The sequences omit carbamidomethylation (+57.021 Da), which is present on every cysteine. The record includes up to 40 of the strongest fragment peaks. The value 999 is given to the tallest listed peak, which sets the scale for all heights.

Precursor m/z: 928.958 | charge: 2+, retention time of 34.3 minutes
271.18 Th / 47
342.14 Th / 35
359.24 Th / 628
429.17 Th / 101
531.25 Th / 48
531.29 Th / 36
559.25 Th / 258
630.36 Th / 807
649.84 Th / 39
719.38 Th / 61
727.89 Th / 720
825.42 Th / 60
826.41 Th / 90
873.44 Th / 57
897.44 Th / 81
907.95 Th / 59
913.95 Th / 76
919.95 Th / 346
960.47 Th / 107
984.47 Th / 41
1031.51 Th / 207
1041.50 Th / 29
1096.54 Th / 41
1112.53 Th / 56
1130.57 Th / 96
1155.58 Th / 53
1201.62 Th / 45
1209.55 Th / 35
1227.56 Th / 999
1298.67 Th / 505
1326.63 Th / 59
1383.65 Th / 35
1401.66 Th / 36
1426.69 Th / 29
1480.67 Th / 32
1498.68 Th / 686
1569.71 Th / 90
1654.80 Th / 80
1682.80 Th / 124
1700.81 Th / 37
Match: [Acetyl]-ASSDRPAVASGADVGDALR 99%
Modifications: acetylation on the N-terminus
Chemical formula: C75H125N25O30
Monoisotopic mass: 1855.9024 Da
Share of listed intensity explained: 92%
Bonds covered: 15 of 18
Source protein: Dolichyl-phosphate-mannose--protein mannosyltransferase (CTHT_0008630, G0S039)
Taxon: Chaetomium thermophilum
Observed mass: 1855.901 Da
Order not shown by the fragments: A1-D4
Peak annotations: 271.18: y2-NH3, 359.24: y3, 531.25: a5, 531.29: y5, 559.25: b5, 630.36: y6, 649.84: y14++, 719.38: y15-NH3++, 727.89: y15++, 826.41: b8, 873.44: y9, 897.44: b9, 919.95: p-H2O++, 960.47: y10, 984.47: b10, 1031.51: y11, 1041.50: b11, 1112.53: b12, 1130.57: y12, 1201.62: y13, 1209.55: b13-H2O, 1227.56: b13, 1298.67: y14, 1326.63: b14, 1383.65: b15, 1480.67: b16-H2O, 1498.68: b16, 1569.71: b17, 1654.80: a18, 1682.80: b18

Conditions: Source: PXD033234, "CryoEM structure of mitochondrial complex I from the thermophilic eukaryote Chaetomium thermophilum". Taxonomy: Thermochaetoides thermophila. Experimental condition: material: purified mitochondrial complex I. Digestion enzyme: trypsin. MS/MS on Orbitrap Fusion Lumos, fragmentation by HCD.